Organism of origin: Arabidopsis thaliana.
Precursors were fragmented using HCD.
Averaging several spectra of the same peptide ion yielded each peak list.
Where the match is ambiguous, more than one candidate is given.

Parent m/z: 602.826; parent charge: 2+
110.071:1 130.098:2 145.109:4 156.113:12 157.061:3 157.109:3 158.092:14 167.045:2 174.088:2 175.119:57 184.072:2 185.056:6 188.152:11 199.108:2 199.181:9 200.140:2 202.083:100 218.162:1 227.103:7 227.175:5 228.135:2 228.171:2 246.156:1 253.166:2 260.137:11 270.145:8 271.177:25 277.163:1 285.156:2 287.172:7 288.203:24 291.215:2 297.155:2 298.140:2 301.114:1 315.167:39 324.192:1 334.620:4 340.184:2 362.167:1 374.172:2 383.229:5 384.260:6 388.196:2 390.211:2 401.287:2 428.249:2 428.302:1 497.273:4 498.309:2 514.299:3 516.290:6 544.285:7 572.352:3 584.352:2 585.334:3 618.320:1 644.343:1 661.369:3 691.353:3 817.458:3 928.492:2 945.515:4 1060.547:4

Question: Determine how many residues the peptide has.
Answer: 9 residues long.

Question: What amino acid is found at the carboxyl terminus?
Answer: Arginine, symbol R.

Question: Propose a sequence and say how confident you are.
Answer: [iTRAQ4plex]-DQGVFPEIR
Estimated probability: 0.99

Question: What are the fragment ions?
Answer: y1 +R (175.119); y2 +I (288.203); y4 +PE (514.299); y5 +F (661.369); y7 +GV (817.458); y8 +Q (945.515); b1 +[iTRAQ4plex]-D (260.137); b2 +Q (388.196); b4 +GV (544.285); b5 +F (691.353); y1-H2O (157.109); y1-NH3 (158.092); y2-NH3 (271.177); y4-NH3 (497.273); y5-NH3 (644.343); y8-NH3 (928.492); a4 (516.290); int QGV (285.156); int PEI (340.184); int FPE (374.172); cleaved tag (145.109)

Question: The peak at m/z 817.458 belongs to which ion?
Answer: The signal at m/z 817.458 corresponds to y7, namely the last 7 residues (GVFPEIR), charge 1+.

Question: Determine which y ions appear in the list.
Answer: y1, y2, y4, y5, y7 and y8.